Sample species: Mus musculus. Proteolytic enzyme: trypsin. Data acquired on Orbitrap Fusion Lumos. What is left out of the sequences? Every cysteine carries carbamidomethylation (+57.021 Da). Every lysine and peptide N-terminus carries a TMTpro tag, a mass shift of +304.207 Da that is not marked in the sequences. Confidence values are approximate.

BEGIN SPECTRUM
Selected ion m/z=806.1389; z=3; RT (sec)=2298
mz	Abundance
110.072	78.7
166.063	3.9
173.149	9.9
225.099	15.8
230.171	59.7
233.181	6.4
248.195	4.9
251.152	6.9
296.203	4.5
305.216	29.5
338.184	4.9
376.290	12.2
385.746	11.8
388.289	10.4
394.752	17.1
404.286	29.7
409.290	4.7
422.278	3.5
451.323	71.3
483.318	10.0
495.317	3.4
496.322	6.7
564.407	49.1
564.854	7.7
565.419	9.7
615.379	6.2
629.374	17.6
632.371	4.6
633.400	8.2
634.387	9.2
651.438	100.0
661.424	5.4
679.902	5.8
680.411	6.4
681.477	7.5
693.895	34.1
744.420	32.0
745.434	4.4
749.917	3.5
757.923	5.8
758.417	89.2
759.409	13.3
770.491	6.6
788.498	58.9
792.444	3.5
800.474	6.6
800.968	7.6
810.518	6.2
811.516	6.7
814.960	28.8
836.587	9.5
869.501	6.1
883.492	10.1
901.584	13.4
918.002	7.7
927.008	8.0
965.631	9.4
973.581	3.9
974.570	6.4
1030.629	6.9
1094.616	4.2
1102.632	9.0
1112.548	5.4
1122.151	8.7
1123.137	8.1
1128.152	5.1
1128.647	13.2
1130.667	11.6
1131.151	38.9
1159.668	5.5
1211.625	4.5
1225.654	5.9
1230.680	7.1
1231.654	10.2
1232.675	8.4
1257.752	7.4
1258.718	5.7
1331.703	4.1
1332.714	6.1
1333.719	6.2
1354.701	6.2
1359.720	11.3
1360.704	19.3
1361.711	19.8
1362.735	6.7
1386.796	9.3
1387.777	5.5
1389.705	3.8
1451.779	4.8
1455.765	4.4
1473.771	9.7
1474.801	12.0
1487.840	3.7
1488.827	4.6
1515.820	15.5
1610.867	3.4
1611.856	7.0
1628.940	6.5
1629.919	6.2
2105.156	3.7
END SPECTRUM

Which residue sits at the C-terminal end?
K, lysine.

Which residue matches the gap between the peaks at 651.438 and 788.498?
The interval measures 137.060 and matches histidine (H), residue mass 137.059.

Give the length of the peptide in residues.
12 amino acid residues.

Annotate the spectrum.
451.323	y1 +K
564.407	y2 +L
651.438	y3 +S
788.498	y4 +H
394.752	y4++
901.584	y5 +I
1030.629	y6 +E
1159.668	y7 +E
1451.779	y9 +YE
404.286	b1 +V
836.587	b2 +K
965.631	b3 +E
483.318	b3++
564.854	b4++ +Y
1257.752	b5 +E
629.374	b5++
1386.796	b6 +E
693.895	b6++
1515.820	b7 +E
758.417	b7++
814.960	b8++ +I
883.492	b9++ +H
927.008	b10++ +S
770.491	y4-H2O
385.746	y4-H2O++
918.002	b10-H2O++
376.290	a1
1487.840	a7
800.474	precursor-NH3+++
225.099	int HS
251.152	int IH
338.184	int IHS
110.072	imm(H)
305.216	cleaved tag

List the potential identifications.
VKEYEEEIHSLK
Confidence in the match: 99%

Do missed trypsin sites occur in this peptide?
Yes; the enzyme missed 1, after K2.

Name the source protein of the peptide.
Ras/Rap GTPase-activating protein SynGAP (Syngap1, F6SEU4), residues 1192 to 1203.

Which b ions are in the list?
b1, b2, b3, b4, b5, b6, b7, b8, b9 and b10.